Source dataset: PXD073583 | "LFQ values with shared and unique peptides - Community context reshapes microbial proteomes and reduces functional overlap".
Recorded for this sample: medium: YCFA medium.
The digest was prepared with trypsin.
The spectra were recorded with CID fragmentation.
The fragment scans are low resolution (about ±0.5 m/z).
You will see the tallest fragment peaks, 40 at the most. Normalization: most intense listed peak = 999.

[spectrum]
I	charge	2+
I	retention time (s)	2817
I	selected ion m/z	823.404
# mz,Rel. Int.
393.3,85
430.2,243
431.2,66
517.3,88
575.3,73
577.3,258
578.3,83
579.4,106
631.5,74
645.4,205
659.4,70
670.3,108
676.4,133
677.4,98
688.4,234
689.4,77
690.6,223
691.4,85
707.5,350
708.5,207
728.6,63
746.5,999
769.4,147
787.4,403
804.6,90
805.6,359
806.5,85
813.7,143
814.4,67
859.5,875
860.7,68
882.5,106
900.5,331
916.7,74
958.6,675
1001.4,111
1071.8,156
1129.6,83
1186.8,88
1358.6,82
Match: AEDGSDIVITQNDIR
Reliability: confident
Runners-up: none
Mods: none
Calculated monoisotopic mass: 1644.7955 Da
Matched intensity: 63%
Bond coverage: 8 of 14
Protein match: Uncharacterized 2Fe-2 and 4Fe-4S clusters-containing protein, contains DUF4445 domain (SAMN02745229_03205, A0A1M6BSJ2)
Protein positions: 408-422
Measured neutral mass: 1644.793 Da
Interpreted peaks: 517.3 y4; 645.4 y5; 746.5 y6; 859.5 y7; 958.6 y8; 1071.8 y9; 1186.8 y10; 575.3 b6; 688.4 b7; 787.4 b8; 900.5 b9; 1001.4 b10; 1129.6 b11; 1358.6 b13; 728.6 y6-H2O; 670.3 b7-H2O; 769.4 b8-H2O; 882.5 b9-H2O; 689.4 b7 M+1; 860.7 y7 M+1